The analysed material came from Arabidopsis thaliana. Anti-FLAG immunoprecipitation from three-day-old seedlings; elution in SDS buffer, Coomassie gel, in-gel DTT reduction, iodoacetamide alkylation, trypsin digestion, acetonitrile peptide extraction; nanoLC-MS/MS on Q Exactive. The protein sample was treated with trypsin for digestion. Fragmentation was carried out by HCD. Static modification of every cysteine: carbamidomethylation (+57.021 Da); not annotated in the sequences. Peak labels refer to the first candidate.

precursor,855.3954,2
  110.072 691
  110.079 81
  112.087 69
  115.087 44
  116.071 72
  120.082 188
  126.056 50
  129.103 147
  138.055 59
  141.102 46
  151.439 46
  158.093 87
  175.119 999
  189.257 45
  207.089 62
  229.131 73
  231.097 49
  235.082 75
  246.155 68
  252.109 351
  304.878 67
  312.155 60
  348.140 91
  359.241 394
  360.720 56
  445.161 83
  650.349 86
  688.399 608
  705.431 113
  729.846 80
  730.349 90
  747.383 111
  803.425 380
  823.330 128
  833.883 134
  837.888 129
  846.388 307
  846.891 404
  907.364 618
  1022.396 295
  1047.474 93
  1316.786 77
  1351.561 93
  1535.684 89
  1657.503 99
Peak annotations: y1 175.12 | y2 246.16 | y3 359.24 | y6 688.40 | y7 803.43 | y13^2 729.85 | b2 252.11 | b8 907.36 | b9 1022.40 | b12 1351.56 | b14 1535.68 | y1-NH3 158.09 | y2-NH3 229.13 | b2-NH3 235.08 | prec-H2O^2 846.39 | prec-NH3^2 846.89 | TE internal 231.10 | immonium H 110.07 | immonium R-NH3 112.09 | immonium F 120.08 | y13^2 iso1 730.35
Peptide call: HNGNISFDDVTEIAR plus a sodium ion in place of a proton (+21.982 Da), site not determined 40%
Precursor neutral mass: 1708.776 Da